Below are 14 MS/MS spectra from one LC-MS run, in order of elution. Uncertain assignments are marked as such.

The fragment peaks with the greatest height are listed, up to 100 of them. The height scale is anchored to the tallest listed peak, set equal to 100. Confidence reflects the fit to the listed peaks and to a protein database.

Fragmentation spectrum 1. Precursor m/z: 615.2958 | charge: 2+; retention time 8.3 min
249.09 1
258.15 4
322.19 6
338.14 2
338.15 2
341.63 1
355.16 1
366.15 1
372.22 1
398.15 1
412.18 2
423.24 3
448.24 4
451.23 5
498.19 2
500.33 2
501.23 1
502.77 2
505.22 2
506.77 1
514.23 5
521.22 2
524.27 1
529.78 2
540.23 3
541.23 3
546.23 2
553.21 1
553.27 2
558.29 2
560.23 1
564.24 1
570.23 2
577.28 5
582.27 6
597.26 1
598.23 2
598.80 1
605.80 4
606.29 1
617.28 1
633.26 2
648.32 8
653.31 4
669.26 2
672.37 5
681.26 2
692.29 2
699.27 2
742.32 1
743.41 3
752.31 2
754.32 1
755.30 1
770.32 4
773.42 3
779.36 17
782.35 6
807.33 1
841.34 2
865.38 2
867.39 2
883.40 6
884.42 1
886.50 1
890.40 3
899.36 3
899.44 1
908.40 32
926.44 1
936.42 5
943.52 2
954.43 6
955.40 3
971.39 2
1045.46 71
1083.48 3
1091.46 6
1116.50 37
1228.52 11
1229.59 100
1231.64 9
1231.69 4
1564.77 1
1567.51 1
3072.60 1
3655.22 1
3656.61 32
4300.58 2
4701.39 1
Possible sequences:
#1 IAHEMAETAEK (confidence 0.99)
Monoisotopic mass: 1228.5758 Da; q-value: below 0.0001
Peak labels: y2-H2O at 258.15, b3 at 322.19, int(AHE) at 338.14, int(HEM) at 398.15, y4 at 448.24, b4 at 451.23, y9-H2O^2 at 514.23, y5 at 577.28, b5 at 582.27, precursor-H2O^2 at 606.29, y6 at 648.32, b6 at 653.31, y7 at 779.36, b7 at 782.35, b8-H2O at 865.38, b8 at 883.40, y8-H2O at 890.40, y8 at 908.40, a9 at 926.44, b9-H2O at 936.42, b9 at 954.43, y9 at 1045.46, b10 at 1083.48, y10 at 1116.50, precursor at 1229.59

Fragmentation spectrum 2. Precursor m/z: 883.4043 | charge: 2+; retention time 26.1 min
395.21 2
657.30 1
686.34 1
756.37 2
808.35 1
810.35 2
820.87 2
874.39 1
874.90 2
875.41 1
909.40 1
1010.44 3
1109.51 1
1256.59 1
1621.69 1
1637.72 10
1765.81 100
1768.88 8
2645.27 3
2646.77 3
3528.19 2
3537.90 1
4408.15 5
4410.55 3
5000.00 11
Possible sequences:
#1 KHEDFVTTMTANEDK (confidence 0.99)
Monoisotopic mass: 1764.7989 Da; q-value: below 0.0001
Peak labels: b3 at 395.21, b5 at 657.30, b6 at 756.37, y7 at 808.35, b14^2 at 810.35, precursor-H2O^2 at 874.39, precursor-NH3^2 at 874.90, y8 at 909.40, y9 at 1010.44, y10 at 1109.51, y11 at 1256.59, y14 at 1637.72, precursor at 1765.81

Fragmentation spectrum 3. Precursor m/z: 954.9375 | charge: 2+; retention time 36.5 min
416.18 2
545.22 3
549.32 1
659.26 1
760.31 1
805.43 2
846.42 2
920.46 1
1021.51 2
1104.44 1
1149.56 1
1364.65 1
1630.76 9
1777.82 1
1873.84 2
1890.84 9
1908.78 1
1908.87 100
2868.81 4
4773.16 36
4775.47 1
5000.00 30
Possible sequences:
#1 MFHENTQTDQQLFNR (confidence 0.90)
Monoisotopic mass: 1907.8584 Da; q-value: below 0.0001
Peak labels: b3 at 416.18, b4 at 545.22, y4 at 549.32, b5 at 659.26, b6 at 760.31, y6 at 805.43, y7 at 920.46, y8 at 1021.51, b9 at 1104.44, y9 at 1149.56, y11 at 1364.65, y13 at 1630.76, y14 at 1777.82, precursor at 1908.87

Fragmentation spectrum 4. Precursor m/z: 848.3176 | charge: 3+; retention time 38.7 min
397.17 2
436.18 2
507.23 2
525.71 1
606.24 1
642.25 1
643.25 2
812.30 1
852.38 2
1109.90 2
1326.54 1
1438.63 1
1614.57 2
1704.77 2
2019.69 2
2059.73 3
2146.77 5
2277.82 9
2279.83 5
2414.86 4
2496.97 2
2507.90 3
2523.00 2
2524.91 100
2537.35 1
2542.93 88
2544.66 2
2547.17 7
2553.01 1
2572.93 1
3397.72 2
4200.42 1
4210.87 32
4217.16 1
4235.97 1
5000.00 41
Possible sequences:
#1 QHMSNEMAHYAC[Carbamidomethyl]DC[Carbamidomethyl]WDAEC[Carbamidomethyl]K (confidence 0.90)
Monoisotopic mass: 2541.9229 Da; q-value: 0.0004
Peak labels: b3 at 397.17, y3 at 436.18, y4 at 507.23, b10-H2O^2 at 606.24, b11-NH3^2 at 642.25, b18-H2O^2 at 1109.90, y12 at 1614.57, b16-NH3 at 2019.69, y16 at 2059.73, y17 at 2146.77, y18 at 2277.82, y19 at 2414.86, precursor at 2542.93

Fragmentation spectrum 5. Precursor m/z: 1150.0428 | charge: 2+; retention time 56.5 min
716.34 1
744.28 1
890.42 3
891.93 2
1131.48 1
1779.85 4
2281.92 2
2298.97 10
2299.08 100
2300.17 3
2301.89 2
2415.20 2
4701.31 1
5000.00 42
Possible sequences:
#1 GAYIDPDAPVHIVTGSAGC[Carbamidomethyl]NER (confidence 0.60)
#2 something else (confidence 0.40)
Peak labels: y17^2 at 890.42, y17 at 1779.85, precursor at 2299.08

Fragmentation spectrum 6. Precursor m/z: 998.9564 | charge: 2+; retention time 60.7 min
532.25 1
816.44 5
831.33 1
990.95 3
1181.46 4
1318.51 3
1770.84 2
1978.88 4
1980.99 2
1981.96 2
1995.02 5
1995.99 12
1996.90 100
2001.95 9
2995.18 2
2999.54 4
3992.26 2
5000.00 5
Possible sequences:
#1 LSIAFFHPYC[Carbamidomethyl]NDGGGGER (confidence 0.60)
#2 something else (confidence 0.40)
Peak labels: y6 at 532.25, b7 at 816.44, y11 at 1181.46, y12 at 1318.51, precursor at 1996.90

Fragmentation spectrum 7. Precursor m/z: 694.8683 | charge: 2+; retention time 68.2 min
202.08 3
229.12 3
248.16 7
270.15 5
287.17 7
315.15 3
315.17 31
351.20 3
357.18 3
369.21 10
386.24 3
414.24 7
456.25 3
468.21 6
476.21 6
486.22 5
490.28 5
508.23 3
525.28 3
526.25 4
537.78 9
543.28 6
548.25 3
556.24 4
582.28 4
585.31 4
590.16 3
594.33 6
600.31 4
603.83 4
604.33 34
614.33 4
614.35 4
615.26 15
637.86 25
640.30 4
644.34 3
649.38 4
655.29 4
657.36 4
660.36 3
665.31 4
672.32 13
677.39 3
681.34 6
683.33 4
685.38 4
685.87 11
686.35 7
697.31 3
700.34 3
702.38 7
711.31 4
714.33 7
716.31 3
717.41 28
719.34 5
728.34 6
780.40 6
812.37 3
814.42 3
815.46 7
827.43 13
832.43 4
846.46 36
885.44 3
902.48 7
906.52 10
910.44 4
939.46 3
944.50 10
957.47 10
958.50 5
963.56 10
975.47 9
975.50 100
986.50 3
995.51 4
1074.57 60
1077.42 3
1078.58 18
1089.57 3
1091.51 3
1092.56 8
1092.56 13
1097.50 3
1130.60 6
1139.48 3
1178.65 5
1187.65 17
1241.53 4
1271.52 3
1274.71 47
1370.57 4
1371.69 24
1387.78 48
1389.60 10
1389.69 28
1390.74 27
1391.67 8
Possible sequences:
#1 SNLIEDLNEITK (confidence 0.99)
Monoisotopic mass: 1387.7195 Da; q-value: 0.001
Peak labels: b2 at 202.08, y2 at 248.16, a3 at 287.17, b3 at 315.17, y4 at 490.28, y9^2 at 537.78, y10^2 at 594.33, y5 at 604.33, b6-NH3 at 655.29, b6 at 672.32, precursor-H2O^2 at 685.87, precursor-NH3^2 at 686.35, y6 at 717.41, y7-H2O at 814.42, y7 at 832.43, y9 at 1074.57, y10 at 1187.65

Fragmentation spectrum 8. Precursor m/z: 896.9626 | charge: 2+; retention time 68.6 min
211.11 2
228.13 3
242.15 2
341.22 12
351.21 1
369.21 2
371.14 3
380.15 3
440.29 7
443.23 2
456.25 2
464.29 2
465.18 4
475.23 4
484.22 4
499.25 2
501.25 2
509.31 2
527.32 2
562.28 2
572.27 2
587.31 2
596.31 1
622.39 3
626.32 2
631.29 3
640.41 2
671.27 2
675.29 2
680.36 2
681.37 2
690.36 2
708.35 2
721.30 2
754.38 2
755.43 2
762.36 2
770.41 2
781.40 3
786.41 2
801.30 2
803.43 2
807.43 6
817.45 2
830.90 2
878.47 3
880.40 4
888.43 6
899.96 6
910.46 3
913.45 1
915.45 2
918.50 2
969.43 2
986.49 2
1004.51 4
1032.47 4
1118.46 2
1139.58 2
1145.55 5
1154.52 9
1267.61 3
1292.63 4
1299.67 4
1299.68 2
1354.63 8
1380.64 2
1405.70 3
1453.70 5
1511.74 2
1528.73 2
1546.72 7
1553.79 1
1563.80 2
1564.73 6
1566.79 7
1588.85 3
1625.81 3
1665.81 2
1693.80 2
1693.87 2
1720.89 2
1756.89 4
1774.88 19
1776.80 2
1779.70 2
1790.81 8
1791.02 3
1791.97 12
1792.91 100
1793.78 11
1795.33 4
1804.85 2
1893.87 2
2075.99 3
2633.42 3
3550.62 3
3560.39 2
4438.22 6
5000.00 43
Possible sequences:
#1 VQIVSLDEDNSEFVAK (confidence 0.90)
Monoisotopic mass: 1791.8891 Da; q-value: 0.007
Peak labels: b2-NH3 at 211.11, b2 at 228.13, b3 at 341.22, b4 at 440.29, y4 at 464.29, b5-H2O at 509.31, b5 at 527.32, b6-H2O at 622.39, b6 at 640.41, y6 at 680.36, b7 at 755.43, precursor-NH3^2 at 888.43, precursor at 1792.91

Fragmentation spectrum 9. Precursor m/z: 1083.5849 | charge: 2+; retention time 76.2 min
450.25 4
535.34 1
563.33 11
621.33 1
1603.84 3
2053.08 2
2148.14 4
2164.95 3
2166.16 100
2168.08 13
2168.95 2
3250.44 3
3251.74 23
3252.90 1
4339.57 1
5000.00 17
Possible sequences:
#1 IHAQLPNITSLELDYVSPR (confidence 0.60)
#2 something else (confidence 0.40)
Peak labels: b4 at 450.25, b5 at 563.33, y5 at 621.33, y14 at 1603.84, y18 at 2053.08, precursor at 2166.16

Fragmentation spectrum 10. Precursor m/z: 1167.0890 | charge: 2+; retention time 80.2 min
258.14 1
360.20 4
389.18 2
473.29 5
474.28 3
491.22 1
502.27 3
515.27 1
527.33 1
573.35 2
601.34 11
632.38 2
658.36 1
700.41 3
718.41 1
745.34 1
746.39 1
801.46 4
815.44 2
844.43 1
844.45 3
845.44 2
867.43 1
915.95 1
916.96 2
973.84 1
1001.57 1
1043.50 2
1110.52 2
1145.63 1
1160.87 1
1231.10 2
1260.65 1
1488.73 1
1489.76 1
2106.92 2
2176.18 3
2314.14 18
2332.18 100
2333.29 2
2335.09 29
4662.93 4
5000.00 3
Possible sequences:
#1 TGVMLVGWGGNNGSTVTGATIANR (confidence 0.90)
Monoisotopic mass: 2332.1594 Da; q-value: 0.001
Peak labels: b3 at 258.14, y3 at 360.20, b4 at 389.18, y4 at 473.29, a5 at 474.28, b5 at 502.27, a6 at 573.35, b6 at 601.34, b7 at 658.36, b8 at 844.45, y16 at 1489.76

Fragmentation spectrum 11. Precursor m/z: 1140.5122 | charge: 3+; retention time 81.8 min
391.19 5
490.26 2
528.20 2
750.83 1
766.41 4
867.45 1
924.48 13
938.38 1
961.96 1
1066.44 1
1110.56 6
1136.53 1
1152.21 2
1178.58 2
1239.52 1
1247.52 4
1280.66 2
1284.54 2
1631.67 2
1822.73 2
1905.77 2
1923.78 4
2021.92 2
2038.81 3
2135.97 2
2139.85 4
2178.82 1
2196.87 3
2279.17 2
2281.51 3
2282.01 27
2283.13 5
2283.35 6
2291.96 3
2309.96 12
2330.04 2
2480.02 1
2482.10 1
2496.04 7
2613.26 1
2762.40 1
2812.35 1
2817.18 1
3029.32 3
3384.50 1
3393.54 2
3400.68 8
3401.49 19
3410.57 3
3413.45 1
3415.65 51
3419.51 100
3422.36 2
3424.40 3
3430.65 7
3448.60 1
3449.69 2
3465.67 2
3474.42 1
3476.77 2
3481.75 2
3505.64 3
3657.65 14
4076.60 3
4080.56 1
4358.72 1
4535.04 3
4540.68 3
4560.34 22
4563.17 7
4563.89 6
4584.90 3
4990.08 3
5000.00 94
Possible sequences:
#1 YNLC[Carbamidomethyl]HSYQAFNTC[Carbamidomethyl]YTDTGLWGTYLVTDR (confidence 0.99)
Monoisotopic mass: 3418.5023 Da; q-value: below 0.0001
Peak labels: b3 at 391.19, y4 at 490.26, y6 at 766.41, y7 at 867.45, y8 at 924.48, b7 at 938.38, b8 at 1066.44, y9 at 1110.56, b20-H2O^2 at 1239.52, y11 at 1280.66, b10 at 1284.54, b14 at 1822.73, b15-H2O at 1905.77, b15 at 1923.78, y17 at 2021.92, b16 at 2038.81, y18 at 2135.97, b17 at 2139.85, b18 at 2196.87, b19-H2O at 2291.96, b19 at 2309.96, b20 at 2496.04, b23 at 2817.18, b25 at 3029.32, precursor at 3419.51

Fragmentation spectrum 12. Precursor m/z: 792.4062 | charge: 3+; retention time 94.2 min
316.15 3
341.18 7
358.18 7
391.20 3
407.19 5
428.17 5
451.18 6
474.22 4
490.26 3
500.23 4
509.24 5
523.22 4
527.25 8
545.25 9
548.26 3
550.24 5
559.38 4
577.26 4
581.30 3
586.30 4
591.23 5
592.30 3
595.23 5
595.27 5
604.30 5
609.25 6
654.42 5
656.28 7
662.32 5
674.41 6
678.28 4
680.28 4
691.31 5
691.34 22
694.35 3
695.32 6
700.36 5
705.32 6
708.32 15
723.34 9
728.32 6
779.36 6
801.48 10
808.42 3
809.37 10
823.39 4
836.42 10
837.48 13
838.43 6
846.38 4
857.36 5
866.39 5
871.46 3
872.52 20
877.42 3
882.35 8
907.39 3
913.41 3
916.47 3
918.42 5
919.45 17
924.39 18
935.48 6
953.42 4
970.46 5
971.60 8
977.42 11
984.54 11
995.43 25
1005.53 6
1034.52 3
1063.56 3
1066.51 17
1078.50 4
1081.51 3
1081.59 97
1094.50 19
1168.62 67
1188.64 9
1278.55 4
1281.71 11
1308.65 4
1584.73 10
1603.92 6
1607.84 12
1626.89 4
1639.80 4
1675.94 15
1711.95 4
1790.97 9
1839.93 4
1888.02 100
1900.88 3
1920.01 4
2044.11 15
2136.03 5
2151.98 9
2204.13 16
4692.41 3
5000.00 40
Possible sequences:
#1 IDSASAYTDAVISPFYDSLLVK (confidence 0.99)
Monoisotopic mass: 2374.1944 Da; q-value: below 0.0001
Peak labels: b3 at 316.15, int(AYTD) at 451.18, b5 at 474.22, int(PFYD) at 523.22, b6-H2O at 527.25, b6 at 545.25, y5 at 559.38, y6 at 674.41, b7 at 708.32, int(PFYDSL) at 723.34, b8 at 809.37, y7 at 837.48, b9 at 924.39, b10-H2O at 977.42, y8 at 984.54, b10 at 995.43, a11 at 1066.51, y9 at 1081.59, b11 at 1094.50, y10 at 1168.62, y11 at 1281.71

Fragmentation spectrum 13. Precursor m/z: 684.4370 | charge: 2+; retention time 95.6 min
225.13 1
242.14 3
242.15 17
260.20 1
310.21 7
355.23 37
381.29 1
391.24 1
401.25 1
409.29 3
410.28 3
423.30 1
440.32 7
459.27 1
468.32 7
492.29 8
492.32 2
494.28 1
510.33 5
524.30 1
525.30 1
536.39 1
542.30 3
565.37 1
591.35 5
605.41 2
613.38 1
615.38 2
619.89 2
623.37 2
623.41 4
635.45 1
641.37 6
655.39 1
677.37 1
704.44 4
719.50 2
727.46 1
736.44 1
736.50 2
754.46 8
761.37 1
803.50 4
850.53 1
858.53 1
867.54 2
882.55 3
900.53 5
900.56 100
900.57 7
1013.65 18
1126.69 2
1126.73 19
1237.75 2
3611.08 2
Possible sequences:
#1 LQLIPVLVTMLK (confidence 0.99)
Monoisotopic mass: 1366.8622 Da; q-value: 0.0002
Peak labels: b2-NH3 at 225.13, b2 at 242.15, y2 at 260.20, int(IPV) at 310.21, b3 at 355.23, y3 at 391.24, int(LIPV) at 423.30, a4 at 440.32, b4 at 468.32, y4 at 492.29, int(PVLVT) at 510.33, b5 at 565.37, y5 at 591.35, int(PVLVTM) at 641.37, y6 at 704.44, y7 at 803.50, y8-H2O at 882.55, y8 at 900.56, y9 at 1013.65, y10 at 1126.73, y11-NH3 at 1237.75

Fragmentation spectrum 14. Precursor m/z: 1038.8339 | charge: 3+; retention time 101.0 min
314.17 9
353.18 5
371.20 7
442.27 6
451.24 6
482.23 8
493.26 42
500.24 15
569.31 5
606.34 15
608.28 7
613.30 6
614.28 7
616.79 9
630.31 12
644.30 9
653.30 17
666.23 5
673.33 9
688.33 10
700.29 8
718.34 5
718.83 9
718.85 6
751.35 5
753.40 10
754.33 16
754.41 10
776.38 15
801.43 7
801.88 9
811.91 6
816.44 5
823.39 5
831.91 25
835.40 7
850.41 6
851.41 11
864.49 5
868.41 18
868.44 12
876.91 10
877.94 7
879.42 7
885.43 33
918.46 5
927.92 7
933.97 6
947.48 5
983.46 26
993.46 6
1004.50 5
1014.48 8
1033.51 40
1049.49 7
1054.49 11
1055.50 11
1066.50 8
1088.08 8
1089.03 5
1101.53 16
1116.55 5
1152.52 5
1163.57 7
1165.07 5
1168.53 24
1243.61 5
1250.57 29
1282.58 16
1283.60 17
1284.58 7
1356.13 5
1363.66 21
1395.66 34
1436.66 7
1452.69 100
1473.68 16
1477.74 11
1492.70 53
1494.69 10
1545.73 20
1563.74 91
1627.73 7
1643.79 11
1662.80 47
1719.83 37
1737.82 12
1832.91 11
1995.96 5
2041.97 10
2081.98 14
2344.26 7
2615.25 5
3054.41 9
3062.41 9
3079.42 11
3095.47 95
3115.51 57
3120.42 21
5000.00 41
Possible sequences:
#1 EQLENGTLFSMLEAVGINNADDFINGFR (confidence 0.99)
Monoisotopic mass: 3113.4764 Da; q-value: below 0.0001
Peak labels: int(LEA) at 314.17, b3-H2O at 353.18, b4-H2O at 482.23, y4 at 493.26, b4 at 500.24, y5 at 606.34, b5 at 614.28, y13-NH3^2 at 718.34, y13-NH3^2 13C at 718.85, y6 at 753.40, b7-H2O at 754.33, y14^2 at 776.38, y7-H2O at 850.41, y7-NH3 at 851.41, b8-NH3 at 868.41, y7 at 868.44, b8 at 885.43, y8 at 983.46, b9-H2O at 1014.48, y9 at 1054.49, y9 13C at 1055.50, b10-H2O at 1101.53, y21-NH3^2 at 1163.57, y10 at 1168.53, b11 at 1250.57, y11 at 1282.58, y11 13C at 1283.60, b12 at 1363.66, y12 at 1395.66, y13 at 1452.69, b13 at 1492.70, b14-H2O at 1545.73, b14 at 1563.74, b15 at 1662.80, b16 at 1719.83, b17 at 1832.91, y18 at 1995.96, y24 at 2615.25

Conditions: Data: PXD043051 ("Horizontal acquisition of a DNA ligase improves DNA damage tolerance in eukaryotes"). Organism: Adineta vaga. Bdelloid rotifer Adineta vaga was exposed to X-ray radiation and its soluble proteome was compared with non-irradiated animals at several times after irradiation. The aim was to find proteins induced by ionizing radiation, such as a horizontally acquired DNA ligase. Sample conditions: material: whole animal soluble protein extract. The sample was digested using trypsin. Run on timsTOF Pro.